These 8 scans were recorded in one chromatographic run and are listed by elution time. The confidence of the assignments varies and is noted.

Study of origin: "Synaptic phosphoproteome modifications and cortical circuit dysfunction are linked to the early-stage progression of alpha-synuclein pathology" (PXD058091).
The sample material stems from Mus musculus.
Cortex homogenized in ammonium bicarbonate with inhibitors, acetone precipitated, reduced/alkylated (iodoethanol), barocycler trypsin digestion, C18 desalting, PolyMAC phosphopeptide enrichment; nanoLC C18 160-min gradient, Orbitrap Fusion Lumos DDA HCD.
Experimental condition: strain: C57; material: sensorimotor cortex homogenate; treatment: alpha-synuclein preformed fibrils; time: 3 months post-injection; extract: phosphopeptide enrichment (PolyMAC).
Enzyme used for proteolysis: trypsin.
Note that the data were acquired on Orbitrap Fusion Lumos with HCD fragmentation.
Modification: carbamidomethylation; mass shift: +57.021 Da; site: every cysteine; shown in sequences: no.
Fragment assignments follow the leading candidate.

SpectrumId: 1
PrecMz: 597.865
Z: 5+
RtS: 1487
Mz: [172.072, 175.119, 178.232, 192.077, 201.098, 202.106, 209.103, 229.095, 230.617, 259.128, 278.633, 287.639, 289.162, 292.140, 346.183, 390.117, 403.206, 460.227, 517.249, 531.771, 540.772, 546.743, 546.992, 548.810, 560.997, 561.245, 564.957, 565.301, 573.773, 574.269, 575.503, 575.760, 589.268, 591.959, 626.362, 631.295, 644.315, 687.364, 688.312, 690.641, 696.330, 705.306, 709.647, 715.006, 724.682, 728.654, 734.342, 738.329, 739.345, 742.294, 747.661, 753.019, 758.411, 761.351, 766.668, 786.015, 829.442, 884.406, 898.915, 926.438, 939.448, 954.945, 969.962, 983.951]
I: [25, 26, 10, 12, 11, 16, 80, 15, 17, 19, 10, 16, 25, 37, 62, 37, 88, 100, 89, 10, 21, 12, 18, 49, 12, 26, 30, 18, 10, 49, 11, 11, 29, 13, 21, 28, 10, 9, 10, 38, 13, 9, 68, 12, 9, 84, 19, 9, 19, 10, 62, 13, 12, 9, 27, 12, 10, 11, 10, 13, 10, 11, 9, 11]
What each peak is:
y6 460.23
y7 517.25
y5 403.21
b23+++ 728.65
b2 209.10
b22+++ 709.65
b24+++ 747.66
y4 346.18
y8 574.27
b21+++ 690.64
b3-H3PO4 292.14
b3 390.12
y9 631.30
b25+++ 766.67
y1 175.12
y3 289.16
internal GGG 172.07
y7++ 259.13
y6++ 230.62
y8++ 287.64
y5++ 202.11
internal GGGG 229.10
y10 688.31
b7-H3PO4 644.32
b7 742.29
Hits:
- AHT[Phospho]PTPGIYMGRPTHSGGGGGGGGGGGGGGGGGGR (probable)
Modifications: phosphorylation on T3
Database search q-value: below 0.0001
Measured neutral mass: 2984.289 Da
Residues whose order the peaks leave open: A1-H2, P4-G7, I8-G21

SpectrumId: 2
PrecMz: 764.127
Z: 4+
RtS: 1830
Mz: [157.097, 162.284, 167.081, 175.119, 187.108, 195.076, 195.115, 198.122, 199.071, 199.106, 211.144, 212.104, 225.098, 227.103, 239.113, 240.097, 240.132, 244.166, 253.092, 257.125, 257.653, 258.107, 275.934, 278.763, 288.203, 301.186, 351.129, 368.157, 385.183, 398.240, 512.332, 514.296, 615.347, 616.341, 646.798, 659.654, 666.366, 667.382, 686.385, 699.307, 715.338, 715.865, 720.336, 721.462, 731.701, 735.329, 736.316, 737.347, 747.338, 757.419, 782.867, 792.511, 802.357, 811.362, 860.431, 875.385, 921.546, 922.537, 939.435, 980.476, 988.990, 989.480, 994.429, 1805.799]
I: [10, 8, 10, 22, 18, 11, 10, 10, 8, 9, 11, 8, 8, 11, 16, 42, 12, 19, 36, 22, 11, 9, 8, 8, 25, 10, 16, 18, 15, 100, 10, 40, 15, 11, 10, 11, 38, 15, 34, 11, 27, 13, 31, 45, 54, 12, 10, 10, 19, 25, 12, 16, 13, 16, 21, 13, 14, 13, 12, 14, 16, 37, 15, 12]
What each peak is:
y4 398.24
y7 721.46
b2 253.09
y2 244.17
y8 792.51
b19-NH3++ 994.43
internal QQQ 385.18
y9 921.55
b16-NH3++ 802.36
y3 301.19
a2 225.10
Hits:
- DHGGGGGGKEQQQQQQQQQQEAPLIPGPK (probable)
Modifications: none
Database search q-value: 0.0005
Measured neutral mass: 3052.479 Da
Residues whose order the peaks leave open: D1-H2, G3-Q20, P23-I25, P28-K29

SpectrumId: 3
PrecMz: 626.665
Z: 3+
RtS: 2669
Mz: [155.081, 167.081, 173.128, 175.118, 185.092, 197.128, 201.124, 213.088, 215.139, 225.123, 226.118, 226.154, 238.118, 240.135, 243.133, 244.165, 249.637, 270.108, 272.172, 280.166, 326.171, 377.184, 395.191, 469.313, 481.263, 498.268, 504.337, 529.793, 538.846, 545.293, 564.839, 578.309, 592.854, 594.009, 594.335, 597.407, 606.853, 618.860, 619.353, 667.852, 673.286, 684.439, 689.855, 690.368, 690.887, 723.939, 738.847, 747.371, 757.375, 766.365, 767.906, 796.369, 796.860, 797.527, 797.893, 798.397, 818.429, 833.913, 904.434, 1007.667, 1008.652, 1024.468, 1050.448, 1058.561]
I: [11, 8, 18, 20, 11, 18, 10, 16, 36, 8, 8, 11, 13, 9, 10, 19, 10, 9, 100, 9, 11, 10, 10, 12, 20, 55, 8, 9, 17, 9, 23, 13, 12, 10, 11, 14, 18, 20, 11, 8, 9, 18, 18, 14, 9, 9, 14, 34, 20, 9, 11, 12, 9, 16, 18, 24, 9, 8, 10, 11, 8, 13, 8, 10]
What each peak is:
a2 215.14
y11-H3PO4++ 618.86
y2 244.17
y6 684.44
y10-H3PO4++ 538.85
y7 797.53
y5 597.41
y4 469.31
y2-H2O 226.15
b3-H2O 326.17
y9 1007.67
y13++ 767.91
b2 243.13
parent-H3PO4+++ 594.01
y14++ 818.43
b2-H2O 225.12
y11++ 667.85
y9++ 504.34
Hits:
- ELTSICS[Phospho]PIISKPKPK (secure)
Modifications: phosphorylation on S7
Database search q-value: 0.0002
Measured neutral mass: 1876.973 Da
Residues whose order the peaks leave open: E1-L2, S4-I5, C6-S7, P8-I9, P13-K14, P15-K16

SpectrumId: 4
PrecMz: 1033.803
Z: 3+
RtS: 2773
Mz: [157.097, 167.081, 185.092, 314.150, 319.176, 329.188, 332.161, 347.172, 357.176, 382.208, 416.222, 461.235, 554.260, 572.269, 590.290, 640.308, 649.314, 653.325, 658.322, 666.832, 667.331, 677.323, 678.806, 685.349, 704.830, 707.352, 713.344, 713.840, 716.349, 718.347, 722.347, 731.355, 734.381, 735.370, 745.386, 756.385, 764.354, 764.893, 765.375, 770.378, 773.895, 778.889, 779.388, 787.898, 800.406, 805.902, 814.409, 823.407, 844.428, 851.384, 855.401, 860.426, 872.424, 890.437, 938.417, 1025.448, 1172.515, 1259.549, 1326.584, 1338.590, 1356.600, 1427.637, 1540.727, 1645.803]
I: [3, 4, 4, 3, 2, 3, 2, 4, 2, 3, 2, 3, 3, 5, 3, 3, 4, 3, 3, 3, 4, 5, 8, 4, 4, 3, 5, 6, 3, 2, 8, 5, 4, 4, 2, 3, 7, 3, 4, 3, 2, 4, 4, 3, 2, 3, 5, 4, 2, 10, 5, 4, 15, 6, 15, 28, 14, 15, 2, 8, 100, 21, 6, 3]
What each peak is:
y14 1356.60
y11 1025.45
y15 1427.64
y10 938.42
y13 1259.55
y12 1172.52
y9 851.38
y14++ 678.81
y14-H2O 1338.59
y8 764.35
b8-H3PO4 890.44
y16 1540.73
y7 677.32
b14-H3PO4++ 731.36
internal PTASSQ 572.27
internal PKEELH 734.38
internal SP-H2O 167.08
internal SP 185.09
b13-H3PO4++ 667.33
b16-H3PO4++ 823.41
y6 590.29
b15-H3PO4++ 787.90
internal PSF-H2O 314.15
internal SP-CO 157.10
y3 329.19
b16-H3PO4 1645.80
b4-H3PO4 382.21
b12-H2O 1326.58
y4 416.22
internal PSF 332.16
internal PTAS 357.18
Hits:
- S[Phospho]SPKEELHPTASSQLAPSFSSSSSSSSGPR (uncertain)
- SS[Phospho]PKEELHPTASSQLAPSFSSSSSSSSGPR (uncertain)
The peaks do not settle the modification site.
Measured neutral mass: 3098.387 Da

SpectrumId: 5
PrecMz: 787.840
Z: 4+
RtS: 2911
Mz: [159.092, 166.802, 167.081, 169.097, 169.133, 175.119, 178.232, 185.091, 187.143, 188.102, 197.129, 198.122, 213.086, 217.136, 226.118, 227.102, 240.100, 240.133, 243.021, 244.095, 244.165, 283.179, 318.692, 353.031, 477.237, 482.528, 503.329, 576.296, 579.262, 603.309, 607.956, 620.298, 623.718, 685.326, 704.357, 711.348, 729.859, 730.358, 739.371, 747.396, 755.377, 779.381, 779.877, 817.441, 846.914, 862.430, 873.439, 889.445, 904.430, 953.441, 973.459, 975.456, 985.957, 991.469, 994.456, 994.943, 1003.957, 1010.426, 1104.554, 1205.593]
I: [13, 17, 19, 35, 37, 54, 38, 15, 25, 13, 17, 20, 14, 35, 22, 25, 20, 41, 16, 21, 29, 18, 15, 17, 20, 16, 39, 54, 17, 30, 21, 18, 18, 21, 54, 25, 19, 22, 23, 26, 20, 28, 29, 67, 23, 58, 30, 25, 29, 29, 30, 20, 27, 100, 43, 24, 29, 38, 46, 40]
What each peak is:
y8 991.47
b8 817.44
y7 862.43
b7 704.36
b6 576.30
y1 175.12
y9 1104.55
y10 1205.59
y4 503.33
y8-H2O 973.46
y10++ 603.31
y6 747.40
b2-H2O 198.12
b5 477.24
Hits:
- KSSSSVQLMES[Phospho]SES[Phospho]TNTTIEDEDTKVR (outside chance)
- KSSSSVQLMES[Phospho]S[Phospho]ESTNTTIEDEDTKVR (outside chance)
- KSSSSVQLMESS[Phospho]ES[Phospho]TNTTIEDEDTKVR (outside chance)
- KSSSSVQLMES[Phospho]SEST[Phospho]NTTIEDEDTKVR (outside chance)
The peaks do not settle the modification site.
Measured neutral mass: 3147.331 Da

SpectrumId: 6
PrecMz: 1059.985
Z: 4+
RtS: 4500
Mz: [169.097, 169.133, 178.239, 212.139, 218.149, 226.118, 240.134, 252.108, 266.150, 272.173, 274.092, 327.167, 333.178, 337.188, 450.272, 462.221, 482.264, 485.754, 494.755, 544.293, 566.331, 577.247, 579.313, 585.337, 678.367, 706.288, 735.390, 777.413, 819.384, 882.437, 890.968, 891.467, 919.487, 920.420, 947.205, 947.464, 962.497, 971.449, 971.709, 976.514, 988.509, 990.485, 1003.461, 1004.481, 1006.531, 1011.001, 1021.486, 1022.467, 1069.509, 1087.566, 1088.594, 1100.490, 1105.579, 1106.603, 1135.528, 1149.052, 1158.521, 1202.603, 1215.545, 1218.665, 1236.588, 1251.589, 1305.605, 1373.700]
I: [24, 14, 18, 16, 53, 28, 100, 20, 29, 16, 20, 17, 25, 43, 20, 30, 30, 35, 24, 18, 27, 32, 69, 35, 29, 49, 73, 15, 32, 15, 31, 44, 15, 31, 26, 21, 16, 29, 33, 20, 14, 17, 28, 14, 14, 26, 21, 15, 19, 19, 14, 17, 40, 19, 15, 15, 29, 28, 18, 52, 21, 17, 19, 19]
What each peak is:
b3-H3PO4 240.13
internal PPAALE 579.31
y2 218.15
y6 706.29
b4-H3PO4 337.19
y5 577.25
y7 819.38
y8 920.42
internal PAALE 482.26
y4 462.22
internal PPA 266.15
y9-H2O 1003.46
y3 333.18
y9 1021.49
internal PPAAL 450.27
y12-H3PO4 1305.61
internal PQT 327.17
y10 1135.53
Hits:
- GS[Phospho]LPPAALEPQTTVIHNPVDGIKESSDS[Phospho]TNTTIEDEDAK (outside chance)
- GS[Phospho]LPPAALEPQTTVIHNPVDGIKESS[Phospho]DSTNTTIEDEDAK (outside chance)
- GS[Phospho]LPPAALEPQTTVIHNPVDGIKES[Phospho]SDSTNTTIEDEDAK (outside chance)
- GS[Phospho]LPPAALEPQTT[Phospho]VIHNPVDGIKESSDSTNTTIEDEDAK (outside chance)
The peaks do not settle the modification site.
Measured neutral mass: 4235.911 Da

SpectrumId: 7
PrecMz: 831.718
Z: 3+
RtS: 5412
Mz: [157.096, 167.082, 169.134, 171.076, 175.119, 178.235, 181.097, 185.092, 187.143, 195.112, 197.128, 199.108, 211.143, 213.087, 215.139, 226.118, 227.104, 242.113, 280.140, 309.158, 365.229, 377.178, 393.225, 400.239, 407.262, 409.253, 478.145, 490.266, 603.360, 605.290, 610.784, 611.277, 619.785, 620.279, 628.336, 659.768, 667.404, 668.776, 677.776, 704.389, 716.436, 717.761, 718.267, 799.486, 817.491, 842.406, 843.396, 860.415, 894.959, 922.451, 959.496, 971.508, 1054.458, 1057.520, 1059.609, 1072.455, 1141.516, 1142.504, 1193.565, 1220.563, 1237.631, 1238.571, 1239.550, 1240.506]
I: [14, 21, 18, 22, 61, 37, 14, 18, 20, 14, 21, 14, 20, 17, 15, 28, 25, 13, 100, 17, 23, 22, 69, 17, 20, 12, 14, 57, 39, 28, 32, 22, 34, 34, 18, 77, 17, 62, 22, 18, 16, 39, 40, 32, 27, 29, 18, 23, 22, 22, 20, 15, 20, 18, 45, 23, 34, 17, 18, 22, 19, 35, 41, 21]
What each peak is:
b3 280.14
b4 393.23
y12-H3PO4++ 668.78
y1 175.12
y4 490.27
b10 1059.61
y12++ isotope 718.27
b6 603.36
y12++ 717.76
b8-H2O 799.49
y5 605.29
b8 817.49
y8-H3PO4 860.42
a4 365.23
y3 377.18
internal PLLTIE 667.40
b8-H2O++ 400.24
b7 716.44
b8++ 409.25
Hits:
- AAHLPLLTIEPPS[Phospho]DSS[Phospho]VDLSDR (uncertain)
- AAHLPLLTIEPPS[Phospho]DS[Phospho]SVDLSDR (uncertain)
- AAHLPLLTIEPPSDS[Phospho]S[Phospho]VDLSDR (outside chance)
The peaks do not settle the modification site.
Measured neutral mass: 2492.132 Da

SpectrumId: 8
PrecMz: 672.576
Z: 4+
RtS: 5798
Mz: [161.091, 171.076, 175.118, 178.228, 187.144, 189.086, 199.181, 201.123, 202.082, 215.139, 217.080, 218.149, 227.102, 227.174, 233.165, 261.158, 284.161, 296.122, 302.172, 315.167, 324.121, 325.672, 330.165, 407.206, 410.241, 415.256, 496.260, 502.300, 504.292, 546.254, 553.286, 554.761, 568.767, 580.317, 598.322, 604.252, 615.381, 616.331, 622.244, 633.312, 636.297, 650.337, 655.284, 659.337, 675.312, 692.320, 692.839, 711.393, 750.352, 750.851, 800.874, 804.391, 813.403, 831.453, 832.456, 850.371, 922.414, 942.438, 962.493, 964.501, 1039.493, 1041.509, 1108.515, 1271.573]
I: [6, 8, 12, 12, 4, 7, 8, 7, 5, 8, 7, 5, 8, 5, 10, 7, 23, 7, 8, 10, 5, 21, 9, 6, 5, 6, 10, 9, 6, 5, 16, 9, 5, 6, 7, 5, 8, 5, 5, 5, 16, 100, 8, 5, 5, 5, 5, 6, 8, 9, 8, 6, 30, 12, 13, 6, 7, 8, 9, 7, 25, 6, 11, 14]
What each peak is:
y6 650.34
y7 813.40
y9 1039.49
b3-H2O 284.16
y6++ 325.67
y5 553.29
y11-H3PO4++ 636.30
y11-H3PO4 1271.57
y1 175.12
y10-H3PO4 1108.52
internal INS 315.17
internal LF-CO 233.17
y4 496.26
y13-H3PO4++ isotope 750.85
y10-H3PO4++ 554.76
internal LTD 330.17
b2-H2O 171.08
y8 942.44
y13-H3PO4++ 750.35
internal PE 227.10
internal TL 215.14
y14-H3PO4++ 800.87
b3 302.17
internal LI-CO 199.18
internal TD 217.08
internal LF 261.16
internal SL 201.12
b6-H2O 598.32
b2 189.09
b4 415.26
y7++ 407.21
a2 161.09
b7-H2O 711.39
y12-H3PO4++ 692.84
internal NS 202.08
y6-NH3 633.31
b6 616.33
internal LI 227.17
internal TL-CO 187.14
Hits:
- STLINSLFLTDLYS[Phospho]PEYPGPSHR (secure)
Modifications: phosphorylation on S14
Measured neutral mass: 2686.275 Da
Residues whose order the peaks leave open: S1-T2, N5-S6, L7-S14, P20-H22
Likely also present: FTLSCTETLMSELGNIAK [z=3] - y2 218.15, y5 502.30, y6 615.38, y8 831.45, y9 962.49